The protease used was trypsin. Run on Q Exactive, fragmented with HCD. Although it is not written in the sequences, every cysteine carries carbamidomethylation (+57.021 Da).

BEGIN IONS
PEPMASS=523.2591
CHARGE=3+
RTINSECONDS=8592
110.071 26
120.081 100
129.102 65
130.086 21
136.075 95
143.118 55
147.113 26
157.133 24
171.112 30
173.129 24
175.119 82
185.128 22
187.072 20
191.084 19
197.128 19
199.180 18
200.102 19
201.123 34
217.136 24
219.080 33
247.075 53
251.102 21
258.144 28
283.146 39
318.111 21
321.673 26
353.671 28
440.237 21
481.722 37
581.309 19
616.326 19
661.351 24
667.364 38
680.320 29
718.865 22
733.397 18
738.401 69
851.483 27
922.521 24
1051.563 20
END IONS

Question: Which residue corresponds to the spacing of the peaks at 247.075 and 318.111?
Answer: The residue matching the gap of 71.036 is alanine (A), residue mass 71.037.

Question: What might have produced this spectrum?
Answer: MDAAQEAIANLQHR
Conf.: high
Close rivals: none

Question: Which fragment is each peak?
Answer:
175.119	y1
738.401	y6
247.075	b2
667.364	y5
219.080	a2
851.483	y7
110.071	imm. H
922.521	y8
661.351	y12++
718.865	y13++
440.237	y3
318.111	b3
1051.563	y9
581.309	y10-H2O++

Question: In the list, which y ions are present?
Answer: y1, y3, y5, y6, y7, y8, y9, y12 and y13.